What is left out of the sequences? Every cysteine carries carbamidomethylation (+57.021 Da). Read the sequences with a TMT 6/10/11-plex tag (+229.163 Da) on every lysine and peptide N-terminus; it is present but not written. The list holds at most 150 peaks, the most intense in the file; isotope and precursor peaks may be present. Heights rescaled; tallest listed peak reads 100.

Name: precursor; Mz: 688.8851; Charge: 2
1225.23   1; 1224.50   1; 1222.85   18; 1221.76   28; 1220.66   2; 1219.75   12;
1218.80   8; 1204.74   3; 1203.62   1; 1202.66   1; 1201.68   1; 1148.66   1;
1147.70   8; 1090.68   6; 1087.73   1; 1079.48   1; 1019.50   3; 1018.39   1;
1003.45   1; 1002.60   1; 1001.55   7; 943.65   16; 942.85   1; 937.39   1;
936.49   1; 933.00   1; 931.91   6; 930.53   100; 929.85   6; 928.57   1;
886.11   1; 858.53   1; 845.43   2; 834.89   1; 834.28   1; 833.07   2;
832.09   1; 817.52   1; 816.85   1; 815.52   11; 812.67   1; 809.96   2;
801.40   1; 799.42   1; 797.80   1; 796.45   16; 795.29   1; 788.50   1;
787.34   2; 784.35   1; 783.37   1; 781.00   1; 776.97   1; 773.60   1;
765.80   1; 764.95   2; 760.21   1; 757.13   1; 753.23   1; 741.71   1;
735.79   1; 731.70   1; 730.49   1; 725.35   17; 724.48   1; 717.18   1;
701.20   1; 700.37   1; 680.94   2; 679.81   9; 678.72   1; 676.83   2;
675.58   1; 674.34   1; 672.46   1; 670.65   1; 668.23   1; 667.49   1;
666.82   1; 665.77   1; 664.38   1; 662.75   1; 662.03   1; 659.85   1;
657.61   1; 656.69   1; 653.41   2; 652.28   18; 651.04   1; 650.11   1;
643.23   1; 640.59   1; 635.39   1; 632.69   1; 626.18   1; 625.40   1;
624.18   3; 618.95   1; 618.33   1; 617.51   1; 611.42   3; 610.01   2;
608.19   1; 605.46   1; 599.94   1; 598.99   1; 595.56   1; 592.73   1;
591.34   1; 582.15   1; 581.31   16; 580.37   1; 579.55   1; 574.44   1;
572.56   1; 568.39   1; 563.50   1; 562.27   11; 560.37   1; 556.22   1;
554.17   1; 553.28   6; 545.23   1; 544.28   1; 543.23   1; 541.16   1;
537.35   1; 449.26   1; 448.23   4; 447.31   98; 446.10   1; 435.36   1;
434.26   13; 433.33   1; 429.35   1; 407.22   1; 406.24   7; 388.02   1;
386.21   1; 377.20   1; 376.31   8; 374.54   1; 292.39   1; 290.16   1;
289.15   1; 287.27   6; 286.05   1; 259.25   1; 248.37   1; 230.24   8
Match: GFFAYDAK - very high
PTMs: only the fixed ones
Formula: C61[13C]8H99N11[15N]2O16
Error: +1.1 ppm
Species: Paratrimastix pyriformis
Neutral mass: 1375.756 Da
Annotation: y1 +K (376.31), y2 +A (447.31), y3 +D (562.27), y4 +Y (725.35), y5 +A (796.45), y6 +F (943.65), y7 +F (1090.68), b1 +G (287.27), b2 +F (434.26), b3 +F (581.31), b4 +A (652.28), b5 +Y (815.52), b6 +D (930.53), b7 +A (1001.55), a2 (406.24), a3 (553.28), prec-H2O 2+ (679.81), y1 M+1 (377.20), b2 M+1 (435.36), y2 M+1 (448.23), b3 M+1 (582.15), b4 M+1 (653.41), b7 M+1 (1002.60)

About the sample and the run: Source organism: Paratrimastix pyriformis. Experimental condition: material: cells; tmt channels: differential centrifugation subcellular fractions (LOPIT). Peptides were generated by digestion with trypsin. Mass spectrometer Orbitrap Fusion, fragmentation CID. Fragment tolerance: 0.5 m/z.